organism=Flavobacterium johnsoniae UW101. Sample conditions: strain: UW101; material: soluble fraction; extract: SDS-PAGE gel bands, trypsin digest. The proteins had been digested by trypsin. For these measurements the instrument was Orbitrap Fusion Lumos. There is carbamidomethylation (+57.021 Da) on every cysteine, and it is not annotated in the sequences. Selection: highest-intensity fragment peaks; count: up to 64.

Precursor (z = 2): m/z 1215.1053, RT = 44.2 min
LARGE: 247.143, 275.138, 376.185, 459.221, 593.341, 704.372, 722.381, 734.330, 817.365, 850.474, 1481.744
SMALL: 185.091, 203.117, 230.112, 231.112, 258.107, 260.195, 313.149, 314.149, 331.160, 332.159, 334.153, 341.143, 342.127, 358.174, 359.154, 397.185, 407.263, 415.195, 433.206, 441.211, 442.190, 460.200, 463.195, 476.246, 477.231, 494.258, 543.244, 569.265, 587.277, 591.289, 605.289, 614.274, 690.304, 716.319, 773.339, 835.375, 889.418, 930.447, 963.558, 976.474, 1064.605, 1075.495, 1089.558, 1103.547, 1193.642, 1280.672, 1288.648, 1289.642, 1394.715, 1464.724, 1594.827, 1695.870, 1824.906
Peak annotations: y2 +LK (260.195) | y3 +F (407.263) | y4 +W (593.341) | y5 +E (722.381) | y6 +K (850.474) | y7 +I (963.558) | y8 +T (1064.605) | y9 +E (1193.642) | y10 +S (1280.672) | y11 +N (1394.715) | y12 +S (1481.744) | y13 +L (1594.827) | y14 +T (1695.870) | y15 +E (1824.906) | b2 +(+26)-TF (275.138) | b3 +T (376.185) | b4 +T (477.231) | b5 +Q (605.289) | b6 +E (734.330) | b7 +T (835.375) | y5-H2O (704.372) | y12-NH3 (1464.724) | b3-H2O (358.174) | b4-H2O (459.221) | b5-H2O (587.277) | b6-H2O (716.319) | b7-H2O (817.365) | b8-H2O (930.447) | a2 (247.143) | internal-TQ (230.112) | internal-QE (258.107) | internal-TTQ-H2O (313.149) | internal-TTQ (331.160) | internal-WF (334.153) | internal-TQE-H2O (341.143) | internal-TQE (359.154) | internal-TTQE (460.200) | internal-EWF (463.195) | internal-KEWF (591.289)
First choice: (+26)-TFTTQETLSNSETIKEWFLK
Conf.: fairly high
Theoretical neutral mass: 2428.2162 Da
Backbone bonds with an ion: 17 of 19
Order taken from the database: T1-F2, L19-K20